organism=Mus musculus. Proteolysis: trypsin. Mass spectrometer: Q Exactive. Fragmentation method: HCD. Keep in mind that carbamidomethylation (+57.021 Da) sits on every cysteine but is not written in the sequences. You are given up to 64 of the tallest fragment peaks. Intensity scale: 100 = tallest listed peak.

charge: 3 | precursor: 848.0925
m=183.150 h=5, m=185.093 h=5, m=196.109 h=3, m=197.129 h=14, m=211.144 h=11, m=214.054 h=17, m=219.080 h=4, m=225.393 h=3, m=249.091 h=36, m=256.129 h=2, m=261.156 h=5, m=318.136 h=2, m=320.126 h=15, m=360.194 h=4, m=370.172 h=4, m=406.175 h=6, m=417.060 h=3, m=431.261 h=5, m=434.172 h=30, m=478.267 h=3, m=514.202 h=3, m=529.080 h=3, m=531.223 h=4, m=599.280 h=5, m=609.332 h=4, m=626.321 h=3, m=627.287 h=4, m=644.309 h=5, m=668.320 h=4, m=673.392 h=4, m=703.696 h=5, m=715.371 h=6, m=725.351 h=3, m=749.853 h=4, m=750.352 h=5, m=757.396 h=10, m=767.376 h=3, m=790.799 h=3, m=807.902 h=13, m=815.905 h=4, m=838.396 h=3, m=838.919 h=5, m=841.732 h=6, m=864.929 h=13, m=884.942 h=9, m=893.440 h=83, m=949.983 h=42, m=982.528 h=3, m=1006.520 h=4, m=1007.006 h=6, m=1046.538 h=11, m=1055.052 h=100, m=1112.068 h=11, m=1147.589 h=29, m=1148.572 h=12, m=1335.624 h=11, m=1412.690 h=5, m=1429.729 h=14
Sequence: TM(ox)ANPIIGNGGAPDTTARDELGLNK
Assignment confidence: confident, 99%
Cleavages seen: 13 of 24; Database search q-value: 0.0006; From protein: Carbamoyl-phosphate synthase [ammonia], mitochondrial (Cps1, Q8C196); Species: Mus musculus; Observed mass: 2541.256 Da; Order not shown by the fragments: T1-M2, G10-A12, P13-D14, T15-D19, E20-L21, G22-L23, N24-K25
Interpreted peaks: 183.15 internal PI-CO, 185.09 b2-CH4SO, 211.14 internal PI, 219.08 internal M(ox)A, 249.09 b2, 256.13 b3-CH4SO, 261.16 y2, 320.13 b3, 370.17 b4-CH4SO, 406.18 a4, 431.26 y4, 434.17 b4, 514.20 b5-NH3, 531.22 b5, 609.33 y11^2, 627.29 b6-NH3, 644.31 b6, 673.39 y6, 715.37 y13^2, 757.40 b7, 807.90 y16^2, 864.93 y17^2, 893.44 y18^2, 949.98 y19^2, 1006.52 y20^2, 1046.54 y21-NH3^2, 1055.05 y21^2, 1112.07 y22^2, 1147.59 y23^2, 1412.69 y13-NH3, 1429.73 y13